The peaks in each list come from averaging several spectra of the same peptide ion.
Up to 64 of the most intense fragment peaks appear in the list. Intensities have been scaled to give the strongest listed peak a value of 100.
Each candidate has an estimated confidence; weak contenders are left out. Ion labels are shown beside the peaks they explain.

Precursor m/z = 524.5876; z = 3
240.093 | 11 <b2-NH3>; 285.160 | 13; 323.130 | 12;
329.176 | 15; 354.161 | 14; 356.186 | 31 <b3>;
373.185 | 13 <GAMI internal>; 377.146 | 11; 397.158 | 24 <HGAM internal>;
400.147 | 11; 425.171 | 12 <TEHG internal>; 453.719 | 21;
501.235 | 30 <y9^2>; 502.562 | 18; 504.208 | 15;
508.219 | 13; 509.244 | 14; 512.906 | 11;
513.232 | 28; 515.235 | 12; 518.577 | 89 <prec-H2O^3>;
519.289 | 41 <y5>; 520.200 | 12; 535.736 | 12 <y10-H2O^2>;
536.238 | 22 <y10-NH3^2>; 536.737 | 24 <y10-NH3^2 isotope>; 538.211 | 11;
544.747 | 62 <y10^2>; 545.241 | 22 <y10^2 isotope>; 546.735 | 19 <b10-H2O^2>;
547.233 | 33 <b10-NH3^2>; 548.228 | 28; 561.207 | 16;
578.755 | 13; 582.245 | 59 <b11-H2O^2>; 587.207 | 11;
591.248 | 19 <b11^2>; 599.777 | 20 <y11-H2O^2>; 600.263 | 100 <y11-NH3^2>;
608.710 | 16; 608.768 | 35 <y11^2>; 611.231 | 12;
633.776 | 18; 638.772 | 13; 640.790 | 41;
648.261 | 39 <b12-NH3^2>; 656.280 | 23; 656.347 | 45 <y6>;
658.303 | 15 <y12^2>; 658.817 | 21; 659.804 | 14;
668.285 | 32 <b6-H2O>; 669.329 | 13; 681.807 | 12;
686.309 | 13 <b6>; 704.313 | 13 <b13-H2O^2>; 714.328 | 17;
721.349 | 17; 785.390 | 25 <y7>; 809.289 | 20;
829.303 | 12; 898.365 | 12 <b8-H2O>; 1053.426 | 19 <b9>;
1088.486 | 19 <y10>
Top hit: QQVQSDTEHGAMIK
Estimated probability: 99%
Could also be: -
Monoisotopic mass: 1570.7410 Da | Share of listed intensity explained: 62% | Order not fixed by the main ion series: G10-A11, M12-K14

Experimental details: Source species: Zea mays. Fragmentation | CID.